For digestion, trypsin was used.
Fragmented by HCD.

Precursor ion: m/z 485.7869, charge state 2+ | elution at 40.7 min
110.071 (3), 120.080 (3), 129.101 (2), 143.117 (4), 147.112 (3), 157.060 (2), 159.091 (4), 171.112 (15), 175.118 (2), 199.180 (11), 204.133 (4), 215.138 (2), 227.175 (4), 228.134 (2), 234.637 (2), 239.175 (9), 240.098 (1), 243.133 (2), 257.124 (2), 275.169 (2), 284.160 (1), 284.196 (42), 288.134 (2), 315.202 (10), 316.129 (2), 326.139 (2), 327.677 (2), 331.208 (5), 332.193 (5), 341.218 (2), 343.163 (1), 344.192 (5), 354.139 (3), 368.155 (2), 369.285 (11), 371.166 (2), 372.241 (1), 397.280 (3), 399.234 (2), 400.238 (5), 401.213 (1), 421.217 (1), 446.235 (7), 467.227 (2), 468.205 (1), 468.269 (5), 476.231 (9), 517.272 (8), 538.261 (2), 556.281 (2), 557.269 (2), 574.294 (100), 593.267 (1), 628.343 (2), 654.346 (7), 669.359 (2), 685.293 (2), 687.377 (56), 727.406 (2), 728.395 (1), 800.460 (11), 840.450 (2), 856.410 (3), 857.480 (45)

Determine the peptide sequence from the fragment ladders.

From precursor m/z 485.7869 and charge 2+, the neutral mass comes to 969.559 Da.

y ladder, read from the C-terminal end, beginning with water plus a proton (19.018):
y1 147.112: +128.094 = K
y2 204.133: +57.021 = G
y3 275.169: +71.036 = A
y4 332.193: +57.024 = G
y5 446.235: +114.042 = N
y6 517.272: +71.037 = A
y7 574.294: +57.022 = G
y8 687.377: +113.083 = L/I
y9 800.460: +113.083 = L/I
y10 857.480: +57.020 = G
From the last y ion to the intact peptide (MH+): 113.09 = L/I

Stepping through the b ions from the N-terminus, beginning from a proton (1.007):
b2 171.112: +170.105 = a gap consistent with A + V, or G + L/I
b3 284.196: +113.084 = L/I
b4 397.280: +113.084 = L/I

The matched peptide is IGLIGANGAGK, calculated mass 969.561 Da. The steps do not tell L from I, so the letters chosen there are not shown by the ladders.

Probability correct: 0.99
What each peak is:
129.101,y1-H2O
143.117,a2
147.112,y1
171.112,b2
199.180,int(LI-CO)
204.133,y2
227.175,int(LI)
275.169,y3
284.196,b3
332.193,y4
341.218,int(GLIG)
344.192,y8++
369.285,a4
397.280,b4
446.235,y5
517.272,y6
557.269,y7-NH3
574.294,y7
687.377,y8
800.460,y9
840.450,y10-NH3
857.480,y10